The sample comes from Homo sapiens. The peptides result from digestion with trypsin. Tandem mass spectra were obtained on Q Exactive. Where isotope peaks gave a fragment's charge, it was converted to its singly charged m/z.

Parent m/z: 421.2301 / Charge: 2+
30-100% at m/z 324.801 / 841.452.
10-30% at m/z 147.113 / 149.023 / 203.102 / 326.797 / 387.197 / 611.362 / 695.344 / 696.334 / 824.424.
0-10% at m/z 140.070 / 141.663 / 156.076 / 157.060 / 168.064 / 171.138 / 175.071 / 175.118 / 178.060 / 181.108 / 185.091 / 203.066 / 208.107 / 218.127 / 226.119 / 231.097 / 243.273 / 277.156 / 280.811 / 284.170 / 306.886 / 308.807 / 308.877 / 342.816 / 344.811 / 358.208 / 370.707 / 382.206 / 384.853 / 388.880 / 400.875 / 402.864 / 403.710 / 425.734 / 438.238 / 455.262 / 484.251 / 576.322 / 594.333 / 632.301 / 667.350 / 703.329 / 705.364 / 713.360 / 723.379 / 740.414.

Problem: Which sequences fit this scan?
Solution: TERPPNK (confident, 99%)

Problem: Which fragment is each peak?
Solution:
m/z 147.113: y1+
m/z 358.208: y3+
m/z 455.262: y4+
m/z 611.362: y5+
m/z 740.414: y6+
m/z 370.707: y6++
m/z 231.097: b2+
m/z 387.197: b3+
m/z 484.251: b4+
m/z 695.344: b6+
m/z 438.238: y4-NH3+
m/z 594.333: y5-NH3+
m/z 723.379: y6-NH3+
m/z 203.102: a2+
m/z 667.350: a6+
m/z 841.452: parent+